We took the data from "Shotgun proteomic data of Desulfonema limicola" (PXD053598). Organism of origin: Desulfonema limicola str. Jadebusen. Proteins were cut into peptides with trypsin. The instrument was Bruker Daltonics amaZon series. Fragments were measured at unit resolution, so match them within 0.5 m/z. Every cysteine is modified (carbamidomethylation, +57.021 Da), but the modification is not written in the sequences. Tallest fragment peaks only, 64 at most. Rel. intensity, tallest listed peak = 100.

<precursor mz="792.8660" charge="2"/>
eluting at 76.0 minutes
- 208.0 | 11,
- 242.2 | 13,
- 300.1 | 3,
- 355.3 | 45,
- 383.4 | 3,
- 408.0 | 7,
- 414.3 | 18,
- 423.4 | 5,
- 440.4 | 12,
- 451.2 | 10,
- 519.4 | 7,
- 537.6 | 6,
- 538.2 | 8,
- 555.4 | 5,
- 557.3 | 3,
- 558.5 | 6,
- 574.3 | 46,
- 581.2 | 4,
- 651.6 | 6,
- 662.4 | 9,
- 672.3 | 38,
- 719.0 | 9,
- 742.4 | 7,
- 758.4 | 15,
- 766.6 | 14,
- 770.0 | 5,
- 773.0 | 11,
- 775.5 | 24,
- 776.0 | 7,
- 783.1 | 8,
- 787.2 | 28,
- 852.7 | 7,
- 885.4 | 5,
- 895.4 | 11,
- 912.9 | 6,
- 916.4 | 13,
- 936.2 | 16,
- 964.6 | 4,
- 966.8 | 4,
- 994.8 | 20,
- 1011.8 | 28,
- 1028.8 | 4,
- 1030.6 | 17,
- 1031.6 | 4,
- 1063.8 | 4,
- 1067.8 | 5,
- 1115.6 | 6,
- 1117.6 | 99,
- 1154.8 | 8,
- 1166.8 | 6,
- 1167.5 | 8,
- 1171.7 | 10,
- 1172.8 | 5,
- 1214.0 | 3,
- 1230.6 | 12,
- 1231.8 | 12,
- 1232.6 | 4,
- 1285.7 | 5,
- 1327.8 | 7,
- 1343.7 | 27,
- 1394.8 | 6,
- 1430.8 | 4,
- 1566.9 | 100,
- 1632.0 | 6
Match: LQLISNDQVCGGGSH, 0.99
Elemental formula: C64H105N21O24S
Calculated mass: 1583.7362 Da
Precursor error: -11.8 ppm
Share of listed intensity explained: 51%
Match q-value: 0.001
Protein: Dinitrogenase iron-molybdenum cofactor domain-containing protein (dnl_53030, A0A975GIU0)
Measured neutral mass: 1583.717 Da
Residues the ladder does not order: L1-Q2, D7-V9, G13-H15
Peak labels:
- 300.1: y3
- 414.3: y5
- 574.3: y6
- 916.4: y9
- 1030.6: y10
- 1117.6: y11
- 1230.6: y12
- 1343.7: y13
- 672.3: y13 2+
- 242.2: b2
- 355.3: b3
- 555.4: b5
- 1011.8: b9
- 1171.7: b10
- 1285.7: b12
- 557.3: y6-NH3
- 451.2: b4-NH3
- 766.6: b7-H2O
- 895.4: b8-NH3
- 1154.8: b10-NH3
- 440.4: a4
- 1031.6: y10 isotope
- 1172.8: b10 isotope